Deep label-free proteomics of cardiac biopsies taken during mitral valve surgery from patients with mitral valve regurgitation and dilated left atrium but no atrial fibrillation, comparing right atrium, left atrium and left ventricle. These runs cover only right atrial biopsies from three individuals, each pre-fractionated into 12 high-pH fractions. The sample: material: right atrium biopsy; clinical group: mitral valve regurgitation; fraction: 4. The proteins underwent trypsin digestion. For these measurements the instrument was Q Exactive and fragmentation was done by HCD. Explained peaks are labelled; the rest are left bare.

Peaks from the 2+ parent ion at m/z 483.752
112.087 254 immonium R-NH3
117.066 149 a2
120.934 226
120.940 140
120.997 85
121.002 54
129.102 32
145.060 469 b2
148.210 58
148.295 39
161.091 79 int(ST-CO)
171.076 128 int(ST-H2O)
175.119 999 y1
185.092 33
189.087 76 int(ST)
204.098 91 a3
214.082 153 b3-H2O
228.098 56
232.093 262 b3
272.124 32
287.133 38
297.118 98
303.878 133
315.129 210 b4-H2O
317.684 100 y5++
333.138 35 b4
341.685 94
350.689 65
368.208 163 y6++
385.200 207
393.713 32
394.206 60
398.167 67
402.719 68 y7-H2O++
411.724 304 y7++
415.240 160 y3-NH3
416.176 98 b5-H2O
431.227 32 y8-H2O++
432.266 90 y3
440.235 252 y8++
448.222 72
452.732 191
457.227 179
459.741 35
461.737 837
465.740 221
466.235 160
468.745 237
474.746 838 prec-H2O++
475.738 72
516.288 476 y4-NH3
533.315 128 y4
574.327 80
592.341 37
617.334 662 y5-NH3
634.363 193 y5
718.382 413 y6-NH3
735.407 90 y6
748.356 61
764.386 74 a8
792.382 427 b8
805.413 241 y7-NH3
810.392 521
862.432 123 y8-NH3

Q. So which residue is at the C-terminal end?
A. Arginine, written R.

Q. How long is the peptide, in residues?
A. The peptide is 9 residues long.

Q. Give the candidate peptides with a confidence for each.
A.
- SGSTTTTRR (99%)

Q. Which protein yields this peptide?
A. Fibrinogen alpha chain (FGA, P02671), residues 451 to 459.